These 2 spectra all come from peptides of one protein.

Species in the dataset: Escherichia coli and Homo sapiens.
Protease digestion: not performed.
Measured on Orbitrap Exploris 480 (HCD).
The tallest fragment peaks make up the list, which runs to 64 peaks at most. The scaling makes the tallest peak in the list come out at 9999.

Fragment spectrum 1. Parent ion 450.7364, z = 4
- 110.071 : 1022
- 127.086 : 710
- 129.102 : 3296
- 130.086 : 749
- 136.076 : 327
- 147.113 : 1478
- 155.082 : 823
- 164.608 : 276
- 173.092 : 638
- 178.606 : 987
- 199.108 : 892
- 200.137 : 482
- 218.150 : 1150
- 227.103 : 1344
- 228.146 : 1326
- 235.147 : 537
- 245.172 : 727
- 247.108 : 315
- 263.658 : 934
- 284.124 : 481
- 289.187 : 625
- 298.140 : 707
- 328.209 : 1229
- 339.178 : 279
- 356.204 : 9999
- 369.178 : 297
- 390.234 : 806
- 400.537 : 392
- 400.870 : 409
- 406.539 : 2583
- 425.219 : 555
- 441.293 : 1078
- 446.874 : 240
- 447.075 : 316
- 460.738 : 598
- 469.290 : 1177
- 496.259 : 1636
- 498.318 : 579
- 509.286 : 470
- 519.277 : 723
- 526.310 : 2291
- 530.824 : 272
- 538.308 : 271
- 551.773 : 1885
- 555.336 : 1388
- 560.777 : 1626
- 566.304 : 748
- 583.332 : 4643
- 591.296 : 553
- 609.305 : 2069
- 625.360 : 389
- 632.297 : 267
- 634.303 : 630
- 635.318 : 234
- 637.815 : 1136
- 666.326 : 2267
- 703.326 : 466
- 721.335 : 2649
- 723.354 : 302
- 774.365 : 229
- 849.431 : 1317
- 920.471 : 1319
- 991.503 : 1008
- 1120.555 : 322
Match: RAQLGGPEAAKSDETAAK (confidence 99%)
Fragment matches: internal GP-28 127.09, y1-18 129.10, y1-17 130.09, y1 147.11, internal GP 155.08, internal TA 173.09, b3^2 178.61, internal PE-28 199.11, y2 218.15, internal PE 227.10, b2 228.15, b4^2 235.15, b5^2 263.66, internal GPE 284.12, y3 289.19, internal PEA 298.14, a3 328.21, b3-17 339.18, b3 356.20, internal PEAA 369.18, y4 390.23, y12^3 406.54, y8^2 425.22, a4 441.29, y9^2 460.74, b4 469.29, y10^2 496.26, a5 498.32, b5-17 509.29, y5 519.28, b5 526.31, y11-18^2 551.77, a6 555.34, y11^2 560.78, b6-17 566.30, b6 583.33, y12^2 609.31, y6 634.30, y13^2 637.82, y14^2 666.33, y7-18 703.33, y7 721.34, y8 849.43, y9 920.47, y10 991.50, y11 1120.56

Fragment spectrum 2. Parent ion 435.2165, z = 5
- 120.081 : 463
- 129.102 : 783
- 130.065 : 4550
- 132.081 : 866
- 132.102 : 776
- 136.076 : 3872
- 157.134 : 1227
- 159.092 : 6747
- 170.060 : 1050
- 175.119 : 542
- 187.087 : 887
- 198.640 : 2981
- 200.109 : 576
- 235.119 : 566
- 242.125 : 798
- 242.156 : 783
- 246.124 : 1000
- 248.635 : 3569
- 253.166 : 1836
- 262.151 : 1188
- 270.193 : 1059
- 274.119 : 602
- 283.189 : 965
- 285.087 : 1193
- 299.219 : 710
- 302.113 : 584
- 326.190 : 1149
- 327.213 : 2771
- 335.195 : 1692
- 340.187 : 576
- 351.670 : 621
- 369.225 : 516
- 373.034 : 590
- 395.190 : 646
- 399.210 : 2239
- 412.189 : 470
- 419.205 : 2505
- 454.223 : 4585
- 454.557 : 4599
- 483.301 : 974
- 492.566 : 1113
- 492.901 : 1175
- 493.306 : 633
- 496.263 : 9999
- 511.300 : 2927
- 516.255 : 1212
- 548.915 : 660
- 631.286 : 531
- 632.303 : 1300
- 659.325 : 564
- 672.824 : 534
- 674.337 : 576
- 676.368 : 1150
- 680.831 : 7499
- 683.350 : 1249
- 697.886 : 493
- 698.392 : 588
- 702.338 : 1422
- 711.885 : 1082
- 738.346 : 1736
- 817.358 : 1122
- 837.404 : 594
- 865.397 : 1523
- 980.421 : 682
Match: LRGPSWDPFRDWYPHSR (confidence 99%)
Fragment matches: imm. F 120.08, imm. Y 136.08, imm. W 159.09, y1 175.12, y3^2 200.11, internal PH 235.12, internal SW-28 246.12, y4^2 248.64, b2-17 253.17, y2 262.15, b2 270.19, internal SW 274.12, a3 299.22, internal WD 302.11, b3 327.21, b6-18^2 340.19, y3 399.21, internal FRD 419.21, y10^3 454.22, y10^3+i 454.56, a5 483.30, y11^3 492.57, y11^3+i 492.90, y4 496.26, b5 511.30, internal DPFR 516.26, y9^2 632.30, y5 659.33, y10^2 680.83, internal PFRDW 702.34, y11^2 738.35, internal PFRDWY 865.40

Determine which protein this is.
Heat shock protein beta-1 (HSPB1, P04792, Homo sapiens).

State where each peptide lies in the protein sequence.
LRGPSWDPFRDWYPHSR (11-27), RAQLGGPEAAKSDETAAK (188-205).

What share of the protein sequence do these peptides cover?
That is 35 of 205 residues, so 17%.